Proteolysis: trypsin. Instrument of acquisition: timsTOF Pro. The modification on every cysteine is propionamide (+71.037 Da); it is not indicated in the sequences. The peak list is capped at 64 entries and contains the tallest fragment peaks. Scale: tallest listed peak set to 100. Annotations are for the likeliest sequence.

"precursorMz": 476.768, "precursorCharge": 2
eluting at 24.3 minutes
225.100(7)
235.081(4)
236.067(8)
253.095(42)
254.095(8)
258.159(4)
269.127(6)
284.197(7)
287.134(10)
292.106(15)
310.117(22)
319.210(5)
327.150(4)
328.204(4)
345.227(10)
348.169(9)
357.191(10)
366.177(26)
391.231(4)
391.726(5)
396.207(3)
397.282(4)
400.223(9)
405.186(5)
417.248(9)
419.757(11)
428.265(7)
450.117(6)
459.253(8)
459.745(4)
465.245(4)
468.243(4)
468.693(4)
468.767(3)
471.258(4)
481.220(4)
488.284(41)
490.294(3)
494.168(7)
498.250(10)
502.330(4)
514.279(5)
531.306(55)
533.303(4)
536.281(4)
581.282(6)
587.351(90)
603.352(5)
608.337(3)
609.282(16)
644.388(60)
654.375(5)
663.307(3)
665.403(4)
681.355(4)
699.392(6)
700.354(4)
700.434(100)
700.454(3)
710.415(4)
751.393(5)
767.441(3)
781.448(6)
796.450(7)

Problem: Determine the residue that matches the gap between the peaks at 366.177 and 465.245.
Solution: Here the gap is 99.068, a match for valine (V) with its residue mass of 99.068.

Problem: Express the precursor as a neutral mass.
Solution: 951.521 Da, the result of (m/z minus 1.00728) times 2.

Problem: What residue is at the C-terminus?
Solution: The residue is arginine (R).

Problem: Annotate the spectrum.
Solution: 417.25 is y(3), 488.28 is y(4), 587.35 is y(5), 700.43 is y(6), 253.10 is b(2), 366.18 is b(3), 465.25 is b(4), 536.28 is b(5), 287.13 is y(2)-NH3, 400.22 is y(3)-NH3, 471.26 is y(4)-NH3, 235.08 is b(2)-H2O, 348.17 is b(3)-H2O, 225.10 is a(2), 468.24 is p-NH3^2, 284.20 is internal-LVA, 397.28 is internal-LVAI

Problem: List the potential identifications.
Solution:
1. DHLVAIER, probability 0.95

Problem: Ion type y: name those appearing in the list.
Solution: y3, y4, y5 and y6.